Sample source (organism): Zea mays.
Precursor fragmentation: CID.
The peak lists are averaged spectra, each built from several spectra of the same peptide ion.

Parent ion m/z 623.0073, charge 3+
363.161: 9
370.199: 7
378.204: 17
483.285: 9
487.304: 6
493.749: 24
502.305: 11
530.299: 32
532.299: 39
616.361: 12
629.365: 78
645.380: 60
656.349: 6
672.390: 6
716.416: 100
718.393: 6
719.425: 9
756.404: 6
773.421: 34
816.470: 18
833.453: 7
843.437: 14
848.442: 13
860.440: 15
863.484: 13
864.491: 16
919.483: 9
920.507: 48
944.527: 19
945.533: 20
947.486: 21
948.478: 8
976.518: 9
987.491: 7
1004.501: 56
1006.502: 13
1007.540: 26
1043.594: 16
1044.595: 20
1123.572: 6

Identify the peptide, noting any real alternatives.
RPYLVSGSSGFALNAISK
How sure: 0.99

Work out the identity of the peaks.
532.299 y5 | 645.380 y6 | 863.484 y8 | 920.507 y9 | 1007.540 y10 | 530.299 b4 | 629.365 b5 | 773.421 b7 | 860.440 b8 | 947.486 b9 | 1004.501 b10 | 756.404 b7-17 | 378.204 b7-18(2+) | 843.437 b8-17 | 987.491 b10-17 | 493.749 b10-18(2+) | 502.305 a4 | 919.483 a9 | 976.518 a10 | 363.161 internal-SGFA | 370.199 internal-ALNA | 948.478 b9 M+1

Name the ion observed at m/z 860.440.
m/z 860.440 represents b8, namely the first 8 residues (RPYLVSGS), charge 1+.

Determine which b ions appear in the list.
b4, b5, b7, b8, b9 and b10.

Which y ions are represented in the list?
y5, y6, y8, y9 and y10.